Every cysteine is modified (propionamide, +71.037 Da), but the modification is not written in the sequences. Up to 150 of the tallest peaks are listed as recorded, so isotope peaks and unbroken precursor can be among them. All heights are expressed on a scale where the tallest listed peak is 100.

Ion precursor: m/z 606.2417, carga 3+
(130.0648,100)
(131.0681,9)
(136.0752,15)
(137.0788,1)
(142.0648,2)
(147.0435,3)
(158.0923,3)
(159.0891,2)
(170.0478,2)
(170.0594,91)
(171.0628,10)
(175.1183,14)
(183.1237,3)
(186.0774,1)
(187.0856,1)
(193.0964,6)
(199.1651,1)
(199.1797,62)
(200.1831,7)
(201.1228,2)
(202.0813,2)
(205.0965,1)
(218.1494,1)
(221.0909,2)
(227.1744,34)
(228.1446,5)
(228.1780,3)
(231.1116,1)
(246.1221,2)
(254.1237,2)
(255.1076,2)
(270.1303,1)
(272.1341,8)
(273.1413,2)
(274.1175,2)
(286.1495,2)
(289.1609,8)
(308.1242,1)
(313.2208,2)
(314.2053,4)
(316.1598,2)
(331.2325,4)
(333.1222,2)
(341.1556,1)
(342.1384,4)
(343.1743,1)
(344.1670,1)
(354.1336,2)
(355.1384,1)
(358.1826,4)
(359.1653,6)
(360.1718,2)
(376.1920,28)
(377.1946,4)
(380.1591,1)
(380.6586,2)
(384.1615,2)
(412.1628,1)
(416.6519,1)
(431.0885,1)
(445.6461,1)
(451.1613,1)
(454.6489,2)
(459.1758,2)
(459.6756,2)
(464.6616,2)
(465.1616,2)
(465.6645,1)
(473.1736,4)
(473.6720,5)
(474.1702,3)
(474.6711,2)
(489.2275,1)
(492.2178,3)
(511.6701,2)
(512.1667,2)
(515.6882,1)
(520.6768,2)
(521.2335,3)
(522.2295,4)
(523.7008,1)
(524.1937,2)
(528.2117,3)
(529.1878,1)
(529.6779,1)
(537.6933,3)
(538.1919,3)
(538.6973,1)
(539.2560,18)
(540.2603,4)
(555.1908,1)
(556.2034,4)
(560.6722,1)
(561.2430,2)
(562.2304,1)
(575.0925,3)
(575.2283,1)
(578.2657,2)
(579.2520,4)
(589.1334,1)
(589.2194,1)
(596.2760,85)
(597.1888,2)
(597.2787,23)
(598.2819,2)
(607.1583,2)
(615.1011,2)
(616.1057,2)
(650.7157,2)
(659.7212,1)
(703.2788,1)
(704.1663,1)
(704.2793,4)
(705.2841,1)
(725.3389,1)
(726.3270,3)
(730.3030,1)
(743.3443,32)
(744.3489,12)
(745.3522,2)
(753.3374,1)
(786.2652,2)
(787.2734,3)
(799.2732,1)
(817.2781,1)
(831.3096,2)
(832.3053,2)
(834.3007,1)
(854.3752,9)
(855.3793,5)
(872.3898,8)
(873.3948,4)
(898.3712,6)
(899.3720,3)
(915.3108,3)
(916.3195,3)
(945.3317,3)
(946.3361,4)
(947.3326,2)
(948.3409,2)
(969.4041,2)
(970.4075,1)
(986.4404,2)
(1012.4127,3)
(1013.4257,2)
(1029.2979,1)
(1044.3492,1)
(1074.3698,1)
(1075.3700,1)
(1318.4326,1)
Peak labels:
175.1183: y1
289.1609: y2
376.1920: y3
539.2560: y4
270.1303: y4²⁺
596.2760: y5
743.3443: y6
872.3898: y7
227.1744: b2
314.2053: b3
945.3317: b7
1074.3698: b8
158.0923: y1-NH3
272.1341: y2-NH3
358.1826: y3-H2O
359.1653: y3-NH3
522.2295: y4-NH3
578.2657: y5-H2O
579.2520: y5-NH3
725.3389: y6-H2O
854.3752: y7-H2O
969.4041: y8-NH3
199.1797: a2
193.0964: internal-GY-CO
201.1228: internal-IS
202.0813: internal-SN
205.0965: internal-FG
221.0909: internal-GY
246.1221: internal-SW-CO
274.1175: internal-SW
308.1242: internal-GYS
575.0925: internal-YD[Cation:Fe]NE
136.0752: imm. Y
159.0891: imm. W
137.0788: imm. Y M+1
200.1831: a2 M+1
228.1780: b2 M+1
360.1718: y3-NH3 M+1
377.1946: y3 M+1
540.2603: y4 M+1
597.2787: y5 M+1
598.2819: y5 M+2
744.3489: y6 M+1
745.3522: y6 M+2
855.3793: y7-H2O M+1
873.3948: y7 M+1
970.4075: y8-NH3 M+1
1075.3700: b8 M+1
Interpretation: LISWYDNEFGYSNR, carrying an iron(III) ion in place of three protons (+52.911 Da) at an undetermined site
How sure: 90%
Not ruled out: nothing close
Protein: Glyceraldehyde-3-phosphate dehydrogenase (GAPDH, P04406)
Residues: 310-323
Taxon: Homo sapiens
Measured neutral mass: 1815.703 Da

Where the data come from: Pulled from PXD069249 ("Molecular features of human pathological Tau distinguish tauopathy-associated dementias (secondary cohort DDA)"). The specimen is from Homo sapiens. The sample: material: brain tissue, Brodmann area 39; extract: sarkosyl-insoluble fraction; clinical group: corticobasal degeneration. The enzyme used for digestion was trypsin. MS2 spectra: HCD, acquired on Q Exactive HF.